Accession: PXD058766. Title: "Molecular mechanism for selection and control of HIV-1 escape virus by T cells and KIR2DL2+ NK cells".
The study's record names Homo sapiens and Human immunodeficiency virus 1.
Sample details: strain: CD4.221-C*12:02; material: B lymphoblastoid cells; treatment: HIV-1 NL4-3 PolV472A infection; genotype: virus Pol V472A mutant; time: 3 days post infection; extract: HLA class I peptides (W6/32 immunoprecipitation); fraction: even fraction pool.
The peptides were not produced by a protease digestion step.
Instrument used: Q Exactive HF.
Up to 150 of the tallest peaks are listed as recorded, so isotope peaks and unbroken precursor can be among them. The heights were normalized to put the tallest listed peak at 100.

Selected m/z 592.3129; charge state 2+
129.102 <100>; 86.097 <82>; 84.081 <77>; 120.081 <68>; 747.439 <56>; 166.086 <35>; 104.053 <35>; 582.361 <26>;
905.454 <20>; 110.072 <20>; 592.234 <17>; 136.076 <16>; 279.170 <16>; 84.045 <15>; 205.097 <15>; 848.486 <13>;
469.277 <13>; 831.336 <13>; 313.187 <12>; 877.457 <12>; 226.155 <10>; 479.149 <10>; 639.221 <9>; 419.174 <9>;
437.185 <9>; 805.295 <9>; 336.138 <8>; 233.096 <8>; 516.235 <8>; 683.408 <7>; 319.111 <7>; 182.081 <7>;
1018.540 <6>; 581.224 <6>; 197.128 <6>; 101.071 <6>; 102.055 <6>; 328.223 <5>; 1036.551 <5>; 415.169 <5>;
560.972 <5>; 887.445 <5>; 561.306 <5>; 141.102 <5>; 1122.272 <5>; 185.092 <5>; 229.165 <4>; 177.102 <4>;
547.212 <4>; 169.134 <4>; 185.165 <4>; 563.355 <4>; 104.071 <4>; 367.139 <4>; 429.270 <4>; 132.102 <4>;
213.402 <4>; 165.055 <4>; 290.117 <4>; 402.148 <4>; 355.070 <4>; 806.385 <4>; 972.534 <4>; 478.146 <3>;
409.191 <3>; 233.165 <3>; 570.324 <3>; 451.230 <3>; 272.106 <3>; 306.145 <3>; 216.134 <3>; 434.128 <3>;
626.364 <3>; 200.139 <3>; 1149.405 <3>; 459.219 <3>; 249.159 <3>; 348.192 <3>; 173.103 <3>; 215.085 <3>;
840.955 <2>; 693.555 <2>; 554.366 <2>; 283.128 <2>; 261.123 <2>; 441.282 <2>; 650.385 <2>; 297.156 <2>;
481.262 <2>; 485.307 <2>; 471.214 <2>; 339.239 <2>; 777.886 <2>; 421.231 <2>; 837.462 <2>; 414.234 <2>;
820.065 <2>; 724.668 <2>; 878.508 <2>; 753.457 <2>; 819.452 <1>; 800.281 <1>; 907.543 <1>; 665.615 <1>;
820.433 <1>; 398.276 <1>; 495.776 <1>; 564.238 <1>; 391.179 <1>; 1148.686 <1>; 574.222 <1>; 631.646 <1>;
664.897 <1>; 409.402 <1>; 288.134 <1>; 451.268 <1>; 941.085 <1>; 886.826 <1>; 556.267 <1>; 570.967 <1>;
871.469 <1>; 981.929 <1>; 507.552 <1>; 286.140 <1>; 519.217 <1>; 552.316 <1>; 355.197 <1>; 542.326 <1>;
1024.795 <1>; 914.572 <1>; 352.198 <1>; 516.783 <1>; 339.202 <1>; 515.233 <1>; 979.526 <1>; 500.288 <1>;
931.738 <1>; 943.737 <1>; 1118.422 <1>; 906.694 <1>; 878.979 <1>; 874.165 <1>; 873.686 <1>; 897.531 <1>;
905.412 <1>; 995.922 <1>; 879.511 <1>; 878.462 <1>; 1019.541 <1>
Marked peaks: 166.086 y1, 279.170 y2, 563.355 y5, 650.385 y6, 747.439 y7, 848.486 y8, 979.526 y9, 1036.551 y10, 205.097 b2, 336.138 b3, 437.185 b4, 806.385 b8, 905.454 b9, 1018.540 b10, 481.262 y9-H2O²⁺, 419.174 b4-H2O, 887.445 b9-H2O, 177.102 a2, 409.191 a4, 877.457 a9, 185.092 PS internal, 215.085 MT-H2O internal, 216.134 SK internal, 233.096 MT internal, 272.106 GMT-H2O internal, 286.140 TPS internal, 290.117 GMT internal, 313.187 PSK internal, 398.276 KGVL internal, 414.234 TPSK internal, 469.277 PSKGV internal, 582.361 PSKGVL internal, 84.081 imm K-NH3, 86.097 imm L/I, 104.053 imm M, 120.081 imm F, 878.462 a9 13C, 1019.541 b10 13C
Ranked matches:
  FGMTPSKGVLF, 0.99
Molecular formula: C56H86N12O14S; Monoisotopic mass: 1182.6107 Da; Bond coverage: 9 of 10; Protein match: Transitional endoplasmic reticulum ATPase (VCP, P55072); Measured neutral mass: 1182.611 Da